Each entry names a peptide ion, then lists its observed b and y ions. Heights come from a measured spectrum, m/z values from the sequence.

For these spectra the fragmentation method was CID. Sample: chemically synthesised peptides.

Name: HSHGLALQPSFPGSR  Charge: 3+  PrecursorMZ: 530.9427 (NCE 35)
• mz 302.154 intensity 400 "b6(2+)"
• mz 358.696 intensity 1300 "b7(2+)"
• mz 374.193 intensity 3101 "y7(2+)"
• mz 416.225 intensity 800 "y4"
• mz 422.725 intensity 10000 "b8(2+)"
• mz 438.222 intensity 200 "y8(2+)"
• mz 471.251 intensity 200 "b9(2+)"
• mz 514.767 intensity 400 "b10(2+)"
• mz 563.294 intensity 300 "y5"
• mz 588.301 intensity 300 "b11(2+)"
• mz 603.300 intensity 600 "b6"
• mz 650.326 intensity 200 "y6"
• mz 716.384 intensity 700 "b7"
• mz 747.378 intensity 5400 "y7"
• mz 844.442 intensity 1500 "b8"
• mz 875.437 intensity 200 "y8"

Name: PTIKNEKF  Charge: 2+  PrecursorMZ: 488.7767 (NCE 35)
• mz 166.086 intensity 400 "y1"
• mz 199.108 intensity 700 "b2"
• mz 294.181 intensity 600 "y2"
• mz 312.192 intensity 200 "b3"
• mz 389.727 intensity 200 "y6(2+)"
• mz 406.237 intensity 10000 "b7(2+)"
• mz 423.224 intensity 300 "y3"
• mz 440.287 intensity 700 "b4"
• mz 537.267 intensity 500 "y4"
• mz 665.362 intensity 600 "y5"
• mz 683.372 intensity 700 "b6"
• mz 778.446 intensity 1100 "y6"
• mz 811.467 intensity 300 "b7"
• mz 879.493 intensity 400 "y7"

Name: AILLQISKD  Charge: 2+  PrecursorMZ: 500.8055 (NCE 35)
• mz 185.128 intensity 1899 "b2"
• mz 262.140 intensity 2000 "y2"
• mz 298.213 intensity 2300 "b3"
• mz 349.172 intensity 1500 "y3"
• mz 408.745 intensity 1200 "y7(2+)"
• mz 411.297 intensity 2800 "b4"
• mz 434.287 intensity 10000 "b8(2+)"
• mz 462.256 intensity 1200 "y4"
• mz 465.287 intensity 100 "y8(2+)"
• mz 539.355 intensity 4199 "b5"
• mz 590.314 intensity 1700 "y5"
• mz 652.439 intensity 4099 "b6"
• mz 703.398 intensity 2300 "y6"
• mz 739.471 intensity 4500 "b7"
• mz 816.483 intensity 4099 "y7"
• mz 867.566 intensity 5200 "b8"